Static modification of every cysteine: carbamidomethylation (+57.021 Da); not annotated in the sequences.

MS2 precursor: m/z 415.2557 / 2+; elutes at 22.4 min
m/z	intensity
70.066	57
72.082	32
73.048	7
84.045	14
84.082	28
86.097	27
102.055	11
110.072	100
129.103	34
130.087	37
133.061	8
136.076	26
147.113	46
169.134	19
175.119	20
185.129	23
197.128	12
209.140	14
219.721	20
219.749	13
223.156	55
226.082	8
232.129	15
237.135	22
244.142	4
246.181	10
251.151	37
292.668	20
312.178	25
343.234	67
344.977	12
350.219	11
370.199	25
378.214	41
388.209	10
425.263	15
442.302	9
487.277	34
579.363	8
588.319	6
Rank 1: HIHVPVK
How sure: 0.99
Modifications: none | Theoretical neutral mass: 828.4970 Da | Explained intensity: 73% | Cleavages seen: 5 of 6 | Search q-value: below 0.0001 | Source protein: RH73259p (Vajk1, Q9V3G8) | Position in protein: 104-110 | Precursor neutral mass: 828.497 Da
Fragment ions: 70.07 is imm. P; 72.08 is imm. V; 84.08 is imm. K-NH3; 86.10 is imm. L/I; 110.07 is imm. H; 129.10 is y1-H2O; 130.09 is y1-NH3; 147.11 is y1; 169.13 is internal-VP-CO; 197.13 is internal-VP; 209.14 is internal-HV-CO; 223.16 is a2; 237.14 is internal-HV; 244.14 is b4^2; 246.18 is y2; 251.15 is b2; 292.67 is b5^2; 343.23 is y3; 350.22 is internal-IHV; 370.20 is b3-H2O; 388.21 is b3; 442.30 is y4; 487.28 is b4; 579.36 is y5

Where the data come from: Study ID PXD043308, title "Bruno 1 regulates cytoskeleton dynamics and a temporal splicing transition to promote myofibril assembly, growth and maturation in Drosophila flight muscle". Sample source (organism): Drosophila melanogaster. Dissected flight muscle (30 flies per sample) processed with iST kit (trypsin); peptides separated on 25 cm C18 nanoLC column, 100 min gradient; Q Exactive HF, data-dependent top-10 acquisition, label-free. Sample conditions: material: flight muscle. The peptides come from proteins digested with trypsin. Instrument used: Q Exactive HF. Fragmentation used: HCD.